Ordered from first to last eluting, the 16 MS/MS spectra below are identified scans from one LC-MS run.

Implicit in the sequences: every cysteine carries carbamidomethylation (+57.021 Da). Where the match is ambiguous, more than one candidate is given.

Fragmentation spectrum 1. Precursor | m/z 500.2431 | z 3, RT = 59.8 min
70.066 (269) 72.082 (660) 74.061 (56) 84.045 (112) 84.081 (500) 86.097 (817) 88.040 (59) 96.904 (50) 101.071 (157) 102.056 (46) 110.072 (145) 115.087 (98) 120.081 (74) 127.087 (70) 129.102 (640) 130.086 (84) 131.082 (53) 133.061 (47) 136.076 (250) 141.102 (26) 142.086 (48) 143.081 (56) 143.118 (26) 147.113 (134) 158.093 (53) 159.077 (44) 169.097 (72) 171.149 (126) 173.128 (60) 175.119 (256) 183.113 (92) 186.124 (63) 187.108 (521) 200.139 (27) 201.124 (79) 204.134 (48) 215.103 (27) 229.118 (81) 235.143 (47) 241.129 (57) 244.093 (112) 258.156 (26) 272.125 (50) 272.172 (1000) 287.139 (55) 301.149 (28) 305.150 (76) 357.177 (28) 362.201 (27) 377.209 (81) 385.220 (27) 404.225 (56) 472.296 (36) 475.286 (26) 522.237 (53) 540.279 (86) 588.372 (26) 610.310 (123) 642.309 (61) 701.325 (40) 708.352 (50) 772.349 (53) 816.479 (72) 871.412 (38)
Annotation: V immonium (72.082) | T immonium (74.061) | Q-17 immonium (84.045) | L/I immonium (86.097) | D immonium (88.040) | Q immonium (101.071) | H immonium (110.072) | y1-17 (158.093) | y1 (175.119) | a2 (201.124) | b2 (229.118) | int(VGD) (272.125) | b3 (357.177) | y4 (404.225) | y10^2 (522.237) | y7 (772.349) | y8 (871.412)
Best hit: IDQVGDVACHTGAR
Conf.: 0.90

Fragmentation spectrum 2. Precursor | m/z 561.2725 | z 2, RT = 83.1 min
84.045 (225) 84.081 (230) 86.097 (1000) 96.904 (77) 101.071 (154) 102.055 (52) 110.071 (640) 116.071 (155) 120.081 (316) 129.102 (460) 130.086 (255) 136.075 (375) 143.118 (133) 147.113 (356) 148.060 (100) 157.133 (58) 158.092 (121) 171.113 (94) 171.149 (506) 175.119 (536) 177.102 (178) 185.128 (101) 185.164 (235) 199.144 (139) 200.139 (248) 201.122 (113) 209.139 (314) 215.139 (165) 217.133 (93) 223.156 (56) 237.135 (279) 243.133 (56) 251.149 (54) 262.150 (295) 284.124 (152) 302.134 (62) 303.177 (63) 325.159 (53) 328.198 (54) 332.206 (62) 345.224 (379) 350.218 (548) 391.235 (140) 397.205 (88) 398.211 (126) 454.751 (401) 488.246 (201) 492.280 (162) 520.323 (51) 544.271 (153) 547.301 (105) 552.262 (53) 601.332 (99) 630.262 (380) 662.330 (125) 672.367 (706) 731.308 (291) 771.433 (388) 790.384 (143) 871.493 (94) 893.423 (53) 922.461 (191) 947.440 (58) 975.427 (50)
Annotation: K-17 immonium (84.081) | F immonium (120.081) | y1-18 (129.102) | y1-17 (130.086) | y1 (147.113) | y3 (391.235) | y4 (492.280) | parent-18^2 (552.262) | b5 (630.262) | b6 (731.308) | a8 (947.440) | b8 (975.427)
Best hit: RDWGDTPFK
Conf.: 0.90

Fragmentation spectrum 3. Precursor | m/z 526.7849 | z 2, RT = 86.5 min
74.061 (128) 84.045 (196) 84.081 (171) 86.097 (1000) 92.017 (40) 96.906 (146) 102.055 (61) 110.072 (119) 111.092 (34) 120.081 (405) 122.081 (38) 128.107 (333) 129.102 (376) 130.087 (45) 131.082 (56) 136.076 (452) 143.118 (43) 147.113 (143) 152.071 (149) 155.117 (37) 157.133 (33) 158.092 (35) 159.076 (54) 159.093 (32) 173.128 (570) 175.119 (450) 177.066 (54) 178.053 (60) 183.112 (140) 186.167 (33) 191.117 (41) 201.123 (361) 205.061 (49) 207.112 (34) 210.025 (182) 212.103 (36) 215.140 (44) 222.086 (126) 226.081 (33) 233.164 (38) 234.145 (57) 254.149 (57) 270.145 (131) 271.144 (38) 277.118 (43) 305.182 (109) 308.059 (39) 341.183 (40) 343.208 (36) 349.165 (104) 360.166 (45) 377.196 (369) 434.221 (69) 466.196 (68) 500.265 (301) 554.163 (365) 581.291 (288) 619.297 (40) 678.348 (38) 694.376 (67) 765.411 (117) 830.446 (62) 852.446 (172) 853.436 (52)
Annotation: T immonium (74.061) | E-18 immonium (84.045) | K-17 immonium (84.081) | L/I immonium (86.097) | E immonium (102.055) | F immonium (120.081) | y1-18 (129.102) | y1-17 (130.087) | int(SA-28) (131.082) | y1 (147.113) | int(SA) (159.076) | a2 (173.128) | b2-18 (183.112) | b2 (201.123) | y2 (234.145) | b3-18 (270.145) | int(FE) (277.118) | y3 (305.182) | b4-18 (341.183) | y4 (434.221) | y5 (581.291) | y6 (694.376) | y7 (765.411) | y8 (852.446)
Best hit: VTSAIFEASK
Conf.: 0.99

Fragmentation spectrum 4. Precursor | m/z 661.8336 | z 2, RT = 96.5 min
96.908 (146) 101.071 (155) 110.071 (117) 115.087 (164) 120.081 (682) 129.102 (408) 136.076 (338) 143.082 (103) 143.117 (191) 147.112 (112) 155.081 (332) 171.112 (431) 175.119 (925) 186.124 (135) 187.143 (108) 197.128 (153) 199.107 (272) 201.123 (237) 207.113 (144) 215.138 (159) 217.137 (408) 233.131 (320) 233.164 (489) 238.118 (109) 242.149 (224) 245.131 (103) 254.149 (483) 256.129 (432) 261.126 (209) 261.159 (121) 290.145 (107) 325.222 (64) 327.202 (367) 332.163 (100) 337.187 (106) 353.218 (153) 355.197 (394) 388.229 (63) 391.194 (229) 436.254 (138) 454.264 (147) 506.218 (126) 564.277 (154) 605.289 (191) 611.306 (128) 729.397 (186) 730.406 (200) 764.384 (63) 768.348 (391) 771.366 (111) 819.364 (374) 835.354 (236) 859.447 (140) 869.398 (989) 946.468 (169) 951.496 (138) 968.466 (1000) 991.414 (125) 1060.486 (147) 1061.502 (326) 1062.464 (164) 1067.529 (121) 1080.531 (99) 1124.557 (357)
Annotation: Y immonium (136.076) | int(PG) (155.081) | a2 (171.112) | y1 (175.119) | b2 (199.107) | int(VT) (201.123) | b3-18 (238.118) | int(PGV) (254.149) | b3 (256.129) | a4 (327.202) | b4-18 (337.187) | int(PGVV) (353.218) | b4 (355.197) | y3 (391.194) | b5-18 (436.254) | b5 (454.264) | y4 (506.218) | y5 (605.289) | y11^2 (611.306) | y6 (768.348) | y7 (869.398) | y8 (968.466) | y9 (1067.529) | y10 (1124.557)
Best hit: TPGVVTYVDSER
Conf.: 0.99

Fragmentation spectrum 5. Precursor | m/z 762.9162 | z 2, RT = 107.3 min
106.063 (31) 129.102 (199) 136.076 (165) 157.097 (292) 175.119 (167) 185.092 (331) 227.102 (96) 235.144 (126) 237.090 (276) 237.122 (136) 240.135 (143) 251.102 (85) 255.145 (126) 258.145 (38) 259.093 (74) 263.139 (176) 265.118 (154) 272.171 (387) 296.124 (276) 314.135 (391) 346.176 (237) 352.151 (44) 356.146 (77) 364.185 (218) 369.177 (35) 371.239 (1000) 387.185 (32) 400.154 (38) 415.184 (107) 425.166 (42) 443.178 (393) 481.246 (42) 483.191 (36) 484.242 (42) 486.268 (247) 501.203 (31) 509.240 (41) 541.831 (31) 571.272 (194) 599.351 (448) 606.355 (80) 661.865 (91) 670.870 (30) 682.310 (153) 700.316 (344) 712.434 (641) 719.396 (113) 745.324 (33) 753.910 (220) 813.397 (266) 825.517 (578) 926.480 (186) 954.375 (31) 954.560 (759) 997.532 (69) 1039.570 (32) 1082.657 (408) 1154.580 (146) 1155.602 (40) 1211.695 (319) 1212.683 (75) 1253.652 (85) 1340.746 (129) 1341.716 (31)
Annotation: a2 (157.097) | y1 (175.119) | b2 (185.092) | int(PE) (227.102) | int(EK-18) (240.135) | y2-17 (255.145) | int(EK) (258.145) | int(EE) (259.093) | y2 (272.171) | b3-18 (296.124) | b3 (314.135) | int(PEE) (356.146) | int(EEK-18) (369.177) | y3 (371.239) | int(EEK) (387.185) | a4 (415.184) | b4-18 (425.166) | b4 (443.178) | int(PEEK) (484.242) | y4 (486.268) | y9^2 (541.831) | b5 (571.272) | y5 (599.351) | y10^2 (606.355) | y11-18^2 (661.865) | y11^2 (670.870) | b6-18 (682.310) | b6 (700.316) | y6 (712.434) | y12^2 (719.396) | parent-18^2 (753.910) | b7 (813.397) | y7 (825.517) | b8 (926.480) | y8 (954.560) | b9 (1039.570) | y9 (1082.657) | b10 (1154.580) | y10 (1211.695) | b11 (1253.652) | y11 (1340.746)
Best hit: SPEEKEIIIDVPR
Conf.: 0.99

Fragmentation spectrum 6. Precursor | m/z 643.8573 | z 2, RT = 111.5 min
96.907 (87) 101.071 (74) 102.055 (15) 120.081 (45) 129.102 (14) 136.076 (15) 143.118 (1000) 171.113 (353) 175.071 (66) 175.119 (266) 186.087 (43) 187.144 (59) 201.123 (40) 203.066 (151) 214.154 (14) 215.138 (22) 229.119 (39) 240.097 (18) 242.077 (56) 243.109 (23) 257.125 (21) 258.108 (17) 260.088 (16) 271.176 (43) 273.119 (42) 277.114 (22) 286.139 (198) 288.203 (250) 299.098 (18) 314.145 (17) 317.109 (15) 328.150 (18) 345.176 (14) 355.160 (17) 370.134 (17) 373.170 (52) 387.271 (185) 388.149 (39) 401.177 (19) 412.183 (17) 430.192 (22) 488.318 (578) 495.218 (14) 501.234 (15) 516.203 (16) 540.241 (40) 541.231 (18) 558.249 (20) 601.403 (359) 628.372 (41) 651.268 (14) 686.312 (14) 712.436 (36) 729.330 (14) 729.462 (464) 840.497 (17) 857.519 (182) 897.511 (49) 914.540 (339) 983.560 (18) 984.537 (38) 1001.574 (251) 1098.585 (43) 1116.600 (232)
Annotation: Q immonium (101.071) | a2 (143.118) | b2 (171.113) | int(DS-28) (175.071) | y1 (175.119) | int(GQ) (186.087) | int(IT-28) (187.144) | int(TV) (201.123) | int(DS) (203.066) | int(IT) (215.138) | int(LD) (229.119) | int(DSG-18) (242.077) | int(QQ) (257.125) | int(DSG) (260.088) | y2-17 (271.176) | int(SGQ) (273.119) | b3 (286.139) | y2 (288.203) | int(GQQ) (314.145) | a4 (345.176) | b4-18 (355.160) | b4 (373.170) | y3 (387.271) | int(DSGQ) (388.149) | int(SGQQ) (401.177) | b5-18 (412.183) | b5 (430.192) | y4 (488.318) | b6-18 (540.241) | b6 (558.249) | y5 (601.403) | b7 (686.312) | y6-17 (712.436) | y6 (729.462) | y7-17 (840.497) | y7 (857.519) | y8-17 (897.511) | y8 (914.540) | y9-18 (983.560) | y9-17 (984.537) | y9 (1001.574) | y10-18 (1098.585) | y10 (1116.600)
Best hit: GLDSGQQITVLR
Conf.: 0.99

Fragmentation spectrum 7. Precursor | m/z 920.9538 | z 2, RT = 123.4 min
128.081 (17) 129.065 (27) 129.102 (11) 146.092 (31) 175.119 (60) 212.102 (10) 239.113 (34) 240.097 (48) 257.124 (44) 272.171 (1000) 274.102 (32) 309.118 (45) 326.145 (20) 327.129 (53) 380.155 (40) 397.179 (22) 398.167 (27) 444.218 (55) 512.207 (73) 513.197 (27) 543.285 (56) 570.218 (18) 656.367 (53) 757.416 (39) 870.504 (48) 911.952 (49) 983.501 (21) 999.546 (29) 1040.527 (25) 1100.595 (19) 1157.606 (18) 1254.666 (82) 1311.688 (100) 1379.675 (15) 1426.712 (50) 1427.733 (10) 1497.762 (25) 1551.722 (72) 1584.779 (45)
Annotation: y1 (175.119) | int(GPG) (212.102) | b2-18 (239.113) | b2-17 (240.097) | b2 (257.124) | y2 (272.171) | int(TGD) (274.102) | int(GDGP) (327.129) | b4-18 (397.179) | b4-17 (398.167) | y4 (444.218) | b5-18 (512.207) | b5-17 (513.197) | y5 (543.285) | b6-17 (570.218) | y6 (656.367) | y7 (757.416) | y8 (870.504) | parent-18^2 (911.952) | y9 (999.546) | y10 (1100.595) | y11 (1157.606) | y12 (1254.666) | y13 (1311.688) | b14-18 (1379.675) | y14 (1426.712) | b16-18 (1551.722) | y16 (1584.779)
Best hit: QQTGDGPGTELTLVGDPR
Conf.: 0.99

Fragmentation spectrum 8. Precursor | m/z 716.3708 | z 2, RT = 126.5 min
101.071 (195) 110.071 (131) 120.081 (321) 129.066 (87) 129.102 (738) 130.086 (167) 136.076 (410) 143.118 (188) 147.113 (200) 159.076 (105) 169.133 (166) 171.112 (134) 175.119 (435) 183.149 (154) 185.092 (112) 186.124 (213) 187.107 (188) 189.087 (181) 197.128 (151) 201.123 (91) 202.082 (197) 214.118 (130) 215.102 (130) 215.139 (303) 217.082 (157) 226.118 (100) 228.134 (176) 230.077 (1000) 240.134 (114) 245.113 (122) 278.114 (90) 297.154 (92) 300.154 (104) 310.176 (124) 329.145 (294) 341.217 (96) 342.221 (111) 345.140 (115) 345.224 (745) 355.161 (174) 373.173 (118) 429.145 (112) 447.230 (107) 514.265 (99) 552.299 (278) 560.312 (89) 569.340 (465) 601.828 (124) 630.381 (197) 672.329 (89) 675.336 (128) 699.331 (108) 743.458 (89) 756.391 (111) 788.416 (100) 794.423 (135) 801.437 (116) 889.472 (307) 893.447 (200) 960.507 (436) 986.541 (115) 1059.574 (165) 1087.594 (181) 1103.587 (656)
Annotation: Q immonium (101.071) | y1-18 (129.102) | y1-17 (130.086) | y1 (147.113) | a2 (189.087) | b2 (217.082) | b3 (345.140) | y5 (630.381) | y6 (743.458) | y8 (986.541) | y9 (1087.594)
Best hit: SEQTDQILEQLK
Conf.: 0.90

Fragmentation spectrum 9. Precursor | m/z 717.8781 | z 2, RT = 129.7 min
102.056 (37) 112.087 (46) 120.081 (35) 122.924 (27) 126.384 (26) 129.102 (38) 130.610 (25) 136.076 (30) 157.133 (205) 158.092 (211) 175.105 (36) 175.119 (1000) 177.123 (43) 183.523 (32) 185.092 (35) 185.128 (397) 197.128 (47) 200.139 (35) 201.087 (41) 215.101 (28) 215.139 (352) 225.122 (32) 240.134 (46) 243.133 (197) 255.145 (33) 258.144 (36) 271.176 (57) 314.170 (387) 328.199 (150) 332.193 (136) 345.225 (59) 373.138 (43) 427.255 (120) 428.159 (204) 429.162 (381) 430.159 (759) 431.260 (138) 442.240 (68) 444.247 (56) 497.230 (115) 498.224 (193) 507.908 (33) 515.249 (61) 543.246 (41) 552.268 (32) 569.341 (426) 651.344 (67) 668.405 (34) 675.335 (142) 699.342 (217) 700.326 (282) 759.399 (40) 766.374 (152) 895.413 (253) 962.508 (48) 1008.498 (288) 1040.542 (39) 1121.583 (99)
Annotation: E immonium (102.056) | y1-18 (129.102) | Y immonium (136.076) | a2 (157.133) | b2 (185.128) | y2-17 (258.144) | b3 (314.170) | y3 (332.193) | b4 (427.255) | y4 (431.260) | y6 (651.344) | y8 (895.413) | y9 (1008.498) | y10 (1121.583)
Best hit: LAELLDEGYVGQK
Conf.: 0.98

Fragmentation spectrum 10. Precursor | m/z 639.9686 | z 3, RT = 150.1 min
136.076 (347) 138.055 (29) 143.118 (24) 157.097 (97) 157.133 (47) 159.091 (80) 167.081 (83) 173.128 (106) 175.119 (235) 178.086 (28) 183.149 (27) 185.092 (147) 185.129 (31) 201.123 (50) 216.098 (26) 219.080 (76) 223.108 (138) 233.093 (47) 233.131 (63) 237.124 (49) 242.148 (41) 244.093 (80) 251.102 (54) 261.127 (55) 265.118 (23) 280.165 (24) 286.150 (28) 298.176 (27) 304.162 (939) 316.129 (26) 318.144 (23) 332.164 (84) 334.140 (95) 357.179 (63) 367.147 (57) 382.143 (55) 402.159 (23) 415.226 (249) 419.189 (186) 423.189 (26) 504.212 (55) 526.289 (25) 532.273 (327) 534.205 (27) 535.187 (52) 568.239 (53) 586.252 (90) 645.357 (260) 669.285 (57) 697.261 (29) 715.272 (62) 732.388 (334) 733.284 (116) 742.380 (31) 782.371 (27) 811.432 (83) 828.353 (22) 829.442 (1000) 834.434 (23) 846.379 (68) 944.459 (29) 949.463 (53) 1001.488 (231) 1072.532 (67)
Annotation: Y immonium (136.076) | int(PS-28) (157.097) | int(LA-28) (157.133) | int(PS-18) (167.081) | int(SI-28) (173.128) | y1 (175.119) | int(PS) (185.092) | int(LA) (185.129) | int(SI) (201.123) | int(AM[Oxidation]) (219.080) | a2 (223.108) | b2-18 (233.093) | int(M[Oxidation]L-28) (233.131) | int(TY-28) (237.124) | int(LAG) (242.148) | int(AGD) (244.093) | b2 (251.102) | int(M[Oxidation]L) (261.127) | int(TY) (265.118) | int(PSI-18) (280.165) | y2-18 (286.150) | int(PSI) (298.176) | y2 (304.162) | int(AM[Oxidation]L) (332.164) | b3-18 (334.140) | int(LAGD) (357.179) | int(YAM[Oxidation]) (382.143) | y3-17 (402.159) | y7^2 (415.226) | y3 (419.189) | int(STYA) (423.189) | int(PSILD) (526.289) | y4 (532.273) | b5-18 (568.239) | b5 (586.252) | y5 (645.357) | b6-64 (669.285) | b6-18 (715.272) | y6 (732.388) | b6 (733.284) | b7-64 (782.371) | y7-18 (811.432) | b7-18 (828.353) | y7 (829.442) | b7 (846.379) | y8 (944.459) | y9 (1001.488) | y10 (1072.532)
Best hit: YSTYAM[Oxidation]LAGDPSILDER
Conf.: 0.99

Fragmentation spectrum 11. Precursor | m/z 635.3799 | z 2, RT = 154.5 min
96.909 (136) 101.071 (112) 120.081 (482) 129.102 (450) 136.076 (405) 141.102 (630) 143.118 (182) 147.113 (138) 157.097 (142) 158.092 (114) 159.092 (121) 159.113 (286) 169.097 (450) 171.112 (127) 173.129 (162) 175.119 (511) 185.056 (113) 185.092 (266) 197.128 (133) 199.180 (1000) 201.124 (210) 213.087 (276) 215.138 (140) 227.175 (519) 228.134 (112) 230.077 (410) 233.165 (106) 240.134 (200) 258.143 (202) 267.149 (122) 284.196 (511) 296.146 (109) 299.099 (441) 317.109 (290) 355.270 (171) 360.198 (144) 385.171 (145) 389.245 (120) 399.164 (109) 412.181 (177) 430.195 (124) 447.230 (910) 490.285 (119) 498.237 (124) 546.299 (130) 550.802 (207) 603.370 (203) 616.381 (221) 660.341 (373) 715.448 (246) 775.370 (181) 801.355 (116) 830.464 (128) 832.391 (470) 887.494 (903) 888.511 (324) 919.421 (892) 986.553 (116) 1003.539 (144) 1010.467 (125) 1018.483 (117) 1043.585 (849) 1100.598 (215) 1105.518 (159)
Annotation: Q immonium (101.071) | y1-17 (158.092) | y1 (175.119) | a2 (199.180) | b2 (227.175) | b3 (284.196) | y3 (389.245) | y5 (616.381) | y6 (715.448) | y7 (830.464) | y8 (887.494) | y9 (986.553) | y10 (1043.585)
Best hit: ILGVGDVQVTLR
Conf.: 0.99

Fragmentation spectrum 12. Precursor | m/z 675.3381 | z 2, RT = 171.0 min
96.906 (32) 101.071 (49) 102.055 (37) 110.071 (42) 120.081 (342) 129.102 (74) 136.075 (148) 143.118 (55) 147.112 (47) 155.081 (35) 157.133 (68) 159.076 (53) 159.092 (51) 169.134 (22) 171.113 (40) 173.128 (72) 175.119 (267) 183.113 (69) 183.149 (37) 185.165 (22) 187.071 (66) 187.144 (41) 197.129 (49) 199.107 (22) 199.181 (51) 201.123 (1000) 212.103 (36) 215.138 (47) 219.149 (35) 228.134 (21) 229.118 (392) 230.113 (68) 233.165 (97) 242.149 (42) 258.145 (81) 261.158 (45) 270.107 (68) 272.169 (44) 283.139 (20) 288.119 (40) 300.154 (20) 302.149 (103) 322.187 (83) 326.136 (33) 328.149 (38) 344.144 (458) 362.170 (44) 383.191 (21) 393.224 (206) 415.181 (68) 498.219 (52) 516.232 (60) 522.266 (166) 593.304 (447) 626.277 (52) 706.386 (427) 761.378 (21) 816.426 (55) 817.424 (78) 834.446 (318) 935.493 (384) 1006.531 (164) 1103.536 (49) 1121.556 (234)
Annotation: Q immonium (101.071) | E immonium (102.055) | F immonium (120.081) | int(DA-28) (159.076) | y1 (175.119) | int(DA) (187.071) | a2 (201.123) | int(TQ-18) (212.103) | b2 (229.118) | int(TQ) (230.113) | int(QL) (242.149) | int(DAT-18) (270.107) | int(DAT) (288.119) | int(LDA) (300.154) | y2 (322.187) | b3-18 (326.136) | b3 (344.144) | y3 (393.224) | b4 (415.181) | b5-18 (498.219) | b5 (516.232) | y4 (522.266) | y5 (593.304) | b6-18 (626.277) | y6 (706.386) | y7-17 (817.424) | y7 (834.446) | y8 (935.493) | y9 (1006.531) | y10-18 (1103.536) | y10 (1121.556)
Best hit: DLDATQLAEAFR
Conf.: 0.99

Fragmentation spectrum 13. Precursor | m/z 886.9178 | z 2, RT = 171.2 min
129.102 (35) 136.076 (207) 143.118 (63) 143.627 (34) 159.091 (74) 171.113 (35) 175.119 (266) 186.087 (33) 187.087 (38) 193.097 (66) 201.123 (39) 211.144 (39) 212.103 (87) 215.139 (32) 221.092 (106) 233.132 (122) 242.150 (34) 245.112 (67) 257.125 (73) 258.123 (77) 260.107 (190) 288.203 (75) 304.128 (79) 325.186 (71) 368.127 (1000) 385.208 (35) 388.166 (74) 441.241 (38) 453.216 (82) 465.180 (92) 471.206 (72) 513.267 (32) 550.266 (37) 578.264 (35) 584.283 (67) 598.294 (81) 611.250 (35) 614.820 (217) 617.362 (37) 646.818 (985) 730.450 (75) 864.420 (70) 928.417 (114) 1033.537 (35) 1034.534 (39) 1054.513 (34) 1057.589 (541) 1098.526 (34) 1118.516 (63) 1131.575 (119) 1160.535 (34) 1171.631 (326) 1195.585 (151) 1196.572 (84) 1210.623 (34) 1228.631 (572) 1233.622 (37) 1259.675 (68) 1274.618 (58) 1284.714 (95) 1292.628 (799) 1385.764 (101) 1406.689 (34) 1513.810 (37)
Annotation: Y immonium (136.076) | int(GL-28) (143.118) | int(GL) (171.113) | y1 (175.119) | a2 (193.097) | int(IS) (201.123) | int(IP) (211.144) | b2 (221.092) | b3-64 (304.128) | int(PGLG) (325.186) | b3 (368.127) | a5 (550.266) | b5 (578.264) | y11^2 (598.294) | y5 (611.250) | y12-64^2 (614.820) | y12^2 (646.818) | y8-64 (864.420) | y8 (928.417) | y10 (1098.526) | y11-64 (1131.575) | y11 (1195.585) | y12-64 (1228.631) | y12-18 (1274.618) | y12 (1292.628)
Best hit: GYM[Oxidation]IPPGLGFISM[Oxidation]SDR
Conf.: 0.99

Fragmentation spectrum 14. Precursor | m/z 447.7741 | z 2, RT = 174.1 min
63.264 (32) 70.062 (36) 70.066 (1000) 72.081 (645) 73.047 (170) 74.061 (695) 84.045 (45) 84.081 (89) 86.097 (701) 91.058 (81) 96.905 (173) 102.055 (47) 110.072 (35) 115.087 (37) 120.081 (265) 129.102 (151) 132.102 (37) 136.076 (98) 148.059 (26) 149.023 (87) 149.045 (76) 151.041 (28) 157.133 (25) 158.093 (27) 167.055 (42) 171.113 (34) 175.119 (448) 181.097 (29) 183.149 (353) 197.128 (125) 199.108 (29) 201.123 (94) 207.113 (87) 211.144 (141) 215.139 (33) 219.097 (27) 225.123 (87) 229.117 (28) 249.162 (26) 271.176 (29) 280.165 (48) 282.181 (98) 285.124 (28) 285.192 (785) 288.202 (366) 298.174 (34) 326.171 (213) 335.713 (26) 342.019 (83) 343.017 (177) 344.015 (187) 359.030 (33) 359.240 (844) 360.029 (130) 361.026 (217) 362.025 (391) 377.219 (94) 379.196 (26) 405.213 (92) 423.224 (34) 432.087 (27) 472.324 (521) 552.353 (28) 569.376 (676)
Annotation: P immonium (70.066) | T immonium (74.061) | a1 (84.045) | L/I immonium (86.097) | y1-17 (158.093) | int(TP-28) (171.113) | y1 (175.119) | int(TP-18) (181.097) | int(PL-28) (183.149) | a2 (197.128) | int(TP) (199.108) | b2-18 (207.113) | int(PL) (211.144) | int(LT) (215.139) | b2 (225.123) | y2-17 (271.176) | int(PLA) (282.181) | y5^2 (285.192) | y2 (288.202) | a3 (298.174) | b3 (326.171) | y6^2 (335.713) | y3 (359.240) | b4-18 (405.213) | b4 (423.224) | y4 (472.324) | y5-17 (552.353) | y5 (569.376)
Best hit: [Gln->pyro-Glu]-QLTPLALR
Conf.: 0.99

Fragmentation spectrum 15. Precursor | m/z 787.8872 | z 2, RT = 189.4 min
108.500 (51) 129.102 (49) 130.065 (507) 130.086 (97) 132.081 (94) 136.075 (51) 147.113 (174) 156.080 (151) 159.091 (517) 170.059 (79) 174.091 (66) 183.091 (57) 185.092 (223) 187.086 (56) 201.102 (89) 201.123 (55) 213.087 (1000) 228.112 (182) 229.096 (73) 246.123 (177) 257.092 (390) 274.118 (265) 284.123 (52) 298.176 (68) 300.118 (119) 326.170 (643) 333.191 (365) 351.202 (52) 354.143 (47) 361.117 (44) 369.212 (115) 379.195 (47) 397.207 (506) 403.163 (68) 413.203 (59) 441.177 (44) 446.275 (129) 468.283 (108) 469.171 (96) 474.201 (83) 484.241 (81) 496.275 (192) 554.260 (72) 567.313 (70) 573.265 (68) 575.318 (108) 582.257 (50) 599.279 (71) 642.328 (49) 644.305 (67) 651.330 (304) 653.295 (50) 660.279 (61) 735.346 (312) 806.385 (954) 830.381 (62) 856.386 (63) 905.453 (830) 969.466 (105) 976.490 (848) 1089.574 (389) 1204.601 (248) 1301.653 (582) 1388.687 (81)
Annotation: y1-18 (129.102) | y1-17 (130.086) | y1 (147.113) | W immonium (159.091) | int(SP) (185.092) | int(PD) (213.087) | a2 (246.123) | b2 (274.118) | int(SPD) (300.118) | int(PDL) (326.170) | y2 (333.191) | int(ACE) (361.117) | int(PDLA) (397.207) | int(CEL) (403.163) | int(SPDL) (413.203) | y3 (446.275) | int(ACEL) (474.201) | int(PDLAV) (496.275) | int(PDLAVA) (567.313) | y4 (575.318) | b5 (599.279) | y11-18^2 (642.328) | y11^2 (651.330) | y5 (735.346) | y6 (806.385) | y7 (905.453) | y8 (976.490) | y9 (1089.574) | y10 (1204.601) | y11 (1301.653) | y12 (1388.687)
Best hit: WSPDLAVACELWK
Conf.: 0.99

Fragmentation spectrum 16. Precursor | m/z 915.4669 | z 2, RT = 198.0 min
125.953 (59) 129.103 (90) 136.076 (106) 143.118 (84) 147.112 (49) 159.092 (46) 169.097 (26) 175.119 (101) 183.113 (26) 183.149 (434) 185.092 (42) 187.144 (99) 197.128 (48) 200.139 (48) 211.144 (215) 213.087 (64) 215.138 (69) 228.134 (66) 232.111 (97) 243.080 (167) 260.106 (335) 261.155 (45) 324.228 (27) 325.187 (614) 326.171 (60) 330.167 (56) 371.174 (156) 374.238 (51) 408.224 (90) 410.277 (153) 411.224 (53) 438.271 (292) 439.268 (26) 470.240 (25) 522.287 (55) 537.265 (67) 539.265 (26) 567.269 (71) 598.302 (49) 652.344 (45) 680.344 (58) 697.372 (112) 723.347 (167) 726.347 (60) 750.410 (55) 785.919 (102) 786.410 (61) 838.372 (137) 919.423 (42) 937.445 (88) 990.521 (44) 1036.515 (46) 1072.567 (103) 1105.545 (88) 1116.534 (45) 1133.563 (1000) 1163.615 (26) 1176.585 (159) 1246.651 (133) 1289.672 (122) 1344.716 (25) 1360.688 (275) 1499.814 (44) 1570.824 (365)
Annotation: y1-18 (129.103) | y1 (147.112) | W immonium (159.092) | int(PI-28) (183.149) | int(PV) (197.128) | int(IN-28) (200.139) | int(PI) (211.144) | int(IN) (228.134) | a2 (232.111) | b2 (260.106) | y2 (261.155) | int(PIN) (325.187) | int(CPI) (371.174) | y3 (408.224) | int(PVVD) (411.224) | int(PINL) (438.271) | b4 (470.240) | y4 (537.265) | b5-17 (567.269) | b6-17 (680.344) | b6 (697.372) | y5 (723.347) | int(PVVDWE) (726.347) | y13^2 (785.919) | y6 (838.372) | y7-18 (919.423) | y7 (937.445) | y8 (1036.515) | y9-17 (1116.534) | y9 (1133.563) | y10 (1246.651) | y11 (1360.688) | y13 (1570.824)
Best hit: VCPINLPVVDWEFNK
Conf.: 0.99

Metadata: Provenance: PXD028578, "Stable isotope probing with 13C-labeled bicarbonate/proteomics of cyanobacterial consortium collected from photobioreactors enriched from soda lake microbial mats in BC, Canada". This sample is of Phormidium sp. OSCR origin. Cell pellets lysed in SDT buffer with bead beating and heating; FASP tryptic digestion; nanoLC on 50 cm PepMap C18 column, 260 min gradient, Q Exactive Plus Orbitrap; 13C/12C of peptides by Calis-p. Conditions of this sample: material: cell pellet; treatment: 13C-bicarbonate (2% 13C); setting: stirred photobioreactor, 16:8 h light:dark. The digest was prepared with trypsin. For these spectra the fragmentation method was HCD.